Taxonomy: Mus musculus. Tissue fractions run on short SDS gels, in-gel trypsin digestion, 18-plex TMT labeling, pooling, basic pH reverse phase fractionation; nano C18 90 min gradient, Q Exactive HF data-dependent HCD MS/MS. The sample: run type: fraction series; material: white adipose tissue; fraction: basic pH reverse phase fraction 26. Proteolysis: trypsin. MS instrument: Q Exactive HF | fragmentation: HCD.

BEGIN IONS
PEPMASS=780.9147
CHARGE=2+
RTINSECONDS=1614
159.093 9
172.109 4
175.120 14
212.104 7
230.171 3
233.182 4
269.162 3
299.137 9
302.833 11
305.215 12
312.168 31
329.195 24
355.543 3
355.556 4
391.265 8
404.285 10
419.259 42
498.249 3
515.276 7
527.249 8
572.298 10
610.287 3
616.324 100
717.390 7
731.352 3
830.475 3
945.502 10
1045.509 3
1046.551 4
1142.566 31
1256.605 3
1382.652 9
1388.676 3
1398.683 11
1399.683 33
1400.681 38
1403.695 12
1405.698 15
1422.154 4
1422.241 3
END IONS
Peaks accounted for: 159.09 immonium W, 175.12 y_1, 212.10 PN internal, 299.14 PNS internal, 305.22 cleaved tag, 312.17 y_3-NH3, 329.20 y_3, 391.27 a_1, 419.26 b_1, 498.25 y_4-NH3, 515.28 y_4, 527.25 PNSID internal, 616.32 y_5, 717.39 b_4, 731.35 y_6, 830.48 b_5, 945.50 b_6, 1045.51 y_9, 1046.55 b_7, 1142.57 y_10
ID: [TMTpro]-NPNSIDTWPGR (confidence 99%)
Calculated monoisotopic mass: 1559.8017 Da | Share of listed intensity explained: 64% | Taxon: Mus musculus | Observed mass: 1559.815 Da | Order not shown by the fragments: N3-S4, P9-G10